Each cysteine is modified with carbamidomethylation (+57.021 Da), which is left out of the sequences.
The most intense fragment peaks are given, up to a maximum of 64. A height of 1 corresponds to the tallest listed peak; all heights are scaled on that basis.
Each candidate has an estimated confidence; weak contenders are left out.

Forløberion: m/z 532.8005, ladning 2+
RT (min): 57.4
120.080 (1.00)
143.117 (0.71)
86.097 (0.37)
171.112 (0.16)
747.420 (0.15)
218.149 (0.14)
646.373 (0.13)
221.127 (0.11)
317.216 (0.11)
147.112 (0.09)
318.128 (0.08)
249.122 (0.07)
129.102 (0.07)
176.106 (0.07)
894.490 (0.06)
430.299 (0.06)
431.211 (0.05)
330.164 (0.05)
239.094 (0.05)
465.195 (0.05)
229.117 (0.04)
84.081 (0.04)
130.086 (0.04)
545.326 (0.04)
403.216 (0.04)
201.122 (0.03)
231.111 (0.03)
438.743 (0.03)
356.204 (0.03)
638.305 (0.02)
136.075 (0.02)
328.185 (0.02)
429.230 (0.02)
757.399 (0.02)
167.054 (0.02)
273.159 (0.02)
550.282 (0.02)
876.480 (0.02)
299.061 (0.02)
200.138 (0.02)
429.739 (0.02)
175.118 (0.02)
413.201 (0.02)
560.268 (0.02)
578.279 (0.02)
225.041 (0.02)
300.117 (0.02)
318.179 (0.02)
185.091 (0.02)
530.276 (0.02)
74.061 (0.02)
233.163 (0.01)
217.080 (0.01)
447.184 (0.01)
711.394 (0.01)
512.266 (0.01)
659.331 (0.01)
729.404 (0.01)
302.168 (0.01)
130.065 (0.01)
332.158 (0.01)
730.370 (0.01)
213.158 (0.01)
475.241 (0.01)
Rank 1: GLFTTDIVAK (confidence 0.99)
PTMs: none | Elemental formula: C49H81N11O15 | Mass error: -4.6 ppm | Matched intensity: 87% | Cleavages seen: 8 of 9 | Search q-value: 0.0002 | Source protein: Lipoprotein (NITMOv2_1951, A0A0K2GBP1) | Residues: 126-135 | Organism: Nitrospira moscoviensis | Order not shown by the fragments: G1-L2
Identified fragments:
y1: 147.112
y2: 218.149
y3: 317.216
y4: 430.299
y5: 545.326
y6: 646.373
y7: 747.420
y8: 894.490
b2: 171.112
b3: 318.179
y1-H2O: 129.102
y1-NH3: 130.086
y2-H2O: 200.138
y2-NH3: 201.122
y7-H2O: 729.404
y8-H2O: 876.480
y8-H2O^2: 438.743
b7-H2O: 730.370
a2: 143.117
internal-IV: 213.158
internal-TD: 217.080
internal-FT-CO: 221.127
internal-DI: 229.117
internal-FT-H2O: 231.111
internal-FT: 249.122
internal-TTD-H2O: 300.117
internal-TTD: 318.128
internal-DIV: 328.185
internal-TDI: 330.164
internal-TDIV: 429.230
internal-TTDI: 431.211
internal-FTTD: 465.195
immonium T: 74.061
immonium K-NH3: 84.081
immonium L/I: 86.097
immonium F: 120.080

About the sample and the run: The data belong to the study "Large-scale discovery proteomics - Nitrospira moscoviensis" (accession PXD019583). Derived from Nitrospira moscoviensis. Peptides were generated by digestion with trypsin. Spectra were acquired on Q Exactive.